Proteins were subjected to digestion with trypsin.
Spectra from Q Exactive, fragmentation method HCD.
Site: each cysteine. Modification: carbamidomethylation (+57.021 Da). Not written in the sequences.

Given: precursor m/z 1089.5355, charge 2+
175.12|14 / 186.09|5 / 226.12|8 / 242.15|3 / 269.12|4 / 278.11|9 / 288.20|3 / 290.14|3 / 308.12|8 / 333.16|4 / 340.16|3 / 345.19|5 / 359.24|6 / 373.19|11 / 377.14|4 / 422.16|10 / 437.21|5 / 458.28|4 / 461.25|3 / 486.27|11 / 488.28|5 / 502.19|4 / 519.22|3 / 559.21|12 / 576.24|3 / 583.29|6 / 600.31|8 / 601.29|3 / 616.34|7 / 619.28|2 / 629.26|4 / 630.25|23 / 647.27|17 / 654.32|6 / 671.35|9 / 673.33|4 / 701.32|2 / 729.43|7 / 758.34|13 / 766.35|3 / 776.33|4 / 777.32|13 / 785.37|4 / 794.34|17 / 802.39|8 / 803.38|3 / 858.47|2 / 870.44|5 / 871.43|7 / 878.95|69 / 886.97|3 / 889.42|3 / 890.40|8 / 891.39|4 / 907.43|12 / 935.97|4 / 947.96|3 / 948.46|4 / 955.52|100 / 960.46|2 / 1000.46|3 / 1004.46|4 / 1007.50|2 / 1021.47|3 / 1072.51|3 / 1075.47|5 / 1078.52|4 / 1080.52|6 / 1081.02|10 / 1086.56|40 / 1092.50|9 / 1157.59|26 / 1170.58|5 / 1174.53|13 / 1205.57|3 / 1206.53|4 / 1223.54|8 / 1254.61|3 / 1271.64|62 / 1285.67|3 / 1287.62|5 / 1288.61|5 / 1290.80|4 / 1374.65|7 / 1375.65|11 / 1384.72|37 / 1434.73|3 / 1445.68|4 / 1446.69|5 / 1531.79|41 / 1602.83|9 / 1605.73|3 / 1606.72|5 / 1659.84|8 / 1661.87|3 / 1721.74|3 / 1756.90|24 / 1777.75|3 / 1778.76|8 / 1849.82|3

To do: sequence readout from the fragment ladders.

Precursor neutral mass is 2177.056 Da (m/z 1089.5355, charge state 2+).

y series, read from the C-terminus, beginning at water plus a proton (19.018):
y1 175.12: +156.10 = R
y2 288.20: +113.08 = L/I
y3 359.24: +71.04 = A
y4 488.28: +129.04 = E
y5 616.34: +128.06 = Q
y6 729.43: +113.09 = L/I
y8 955.52: +226.09 = a mass that would fit E + P
y9 1086.56: +131.04 = M
y10 1157.59: +71.03 = A
y11 1271.64: +114.05 = N
y12 1384.72: +113.08 = L/I
y13 1531.79: +147.07 = F
y14 1602.83: +71.04 = A
y15 1659.84: +57.01 = G
y16 1756.90: +97.06 = P
Spacing between the final y ion and MH+: 421.16 = a stretch that the mass alone does not identify

b ladder, starting at 1.007 for a proton, read from the N-terminus:
b? 308.12: +307.11 = a mass that would fit C(+57.02) + F
b? 422.16: +114.04 = N
b? 519.22: +97.06 = P
b? 576.24: +57.02 = G
b? 647.27: +71.03 = A
b? 794.34: +147.07 = F
b? 907.43: +113.09 = L/I
b? 1021.47: +114.04 = N
b? 1092.50: +71.03 = A
b? 1223.54: +131.04 = M

Together the steps give <gap 307.11>NPGAFLNAM<gap 226.09>LQEALR, with each open stretch written as its mass. L = Leu or Ile.

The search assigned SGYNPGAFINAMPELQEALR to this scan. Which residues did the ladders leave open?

Gap 307.11 -> SGY (307.117)
Gap 226.09 -> PE (226.095)
Its calculated mass is 2177.058 Da, and the precursor gives 2177.056.

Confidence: 0.99
Annotated peaks:
175.12	y1
288.20	y2
359.24	y3
488.28	y4
616.34	y5
729.43	y6
955.52	y8
1086.56	y9
1157.59	y10
1271.64	y11
1384.72	y12
1531.79	y13
1602.83	y14
1659.84	y15
1756.90	y16
878.95	y16²⁺
935.97	y17²⁺
308.12	b3
422.16	b4
519.22	b5
576.24	b6
647.27	b7
794.34	b8
907.43	b9
1021.47	b10
1092.50	b11
1223.54	b12
1254.61	y11-NH3
870.44	y16-NH3²⁺
502.19	b5-NH3
559.21	b6-NH3
629.26	b7-H2O
630.25	b7-NH3
776.33	b8-H2O
777.32	b8-NH3
889.42	b9-H2O
890.40	b9-NH3
1075.47	b11-NH3
1206.53	b12-NH3
619.28	a7
1080.52	parent-H2O²⁺
1081.02	parent-NH3²⁺
186.09	int. NA
226.12	int. PGA
242.15	int. LQ
269.12	int. NPG
278.11	int. YN
340.16	int. NPGA
373.19	int. PGAF
486.27	int. PGAFI
600.31	int. PGAFIN